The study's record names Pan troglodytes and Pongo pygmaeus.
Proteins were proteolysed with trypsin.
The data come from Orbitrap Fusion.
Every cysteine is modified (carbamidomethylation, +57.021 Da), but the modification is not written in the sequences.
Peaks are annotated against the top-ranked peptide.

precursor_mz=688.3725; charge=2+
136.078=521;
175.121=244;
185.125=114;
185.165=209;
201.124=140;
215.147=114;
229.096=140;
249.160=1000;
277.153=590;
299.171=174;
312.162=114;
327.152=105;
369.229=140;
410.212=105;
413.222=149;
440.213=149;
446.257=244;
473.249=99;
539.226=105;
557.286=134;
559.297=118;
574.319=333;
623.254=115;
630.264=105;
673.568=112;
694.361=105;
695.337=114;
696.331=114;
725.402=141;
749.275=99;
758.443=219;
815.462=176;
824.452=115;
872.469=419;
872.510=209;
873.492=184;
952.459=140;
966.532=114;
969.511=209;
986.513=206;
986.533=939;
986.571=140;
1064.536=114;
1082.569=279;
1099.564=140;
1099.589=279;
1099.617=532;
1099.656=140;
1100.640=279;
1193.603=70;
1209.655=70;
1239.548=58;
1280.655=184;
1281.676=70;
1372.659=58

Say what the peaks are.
{"446.257": "y4", "574.319": "y5", "758.443": "y7", "815.462": "y8", "872.469": "y9", "986.533": "y10", "1099.617": "y11", "277.153": "b2", "557.286": "y5-17", "1082.569": "y11-17", "969.511": "b10-18", "249.160": "a2", "299.171": "internal LQG", "136.078": "imm(Y)"}

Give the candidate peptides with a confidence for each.
1) YILNGGALQGLEK, secure, 99%

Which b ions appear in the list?
b2.

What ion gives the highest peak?
It is a2 at m/z 249.160: the first 2 residues (YI), charge 1+, minus CO.

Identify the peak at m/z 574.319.
The m/z 574.319 peak is y5, meaning the last 5 residues (QGLEK), charge 1+.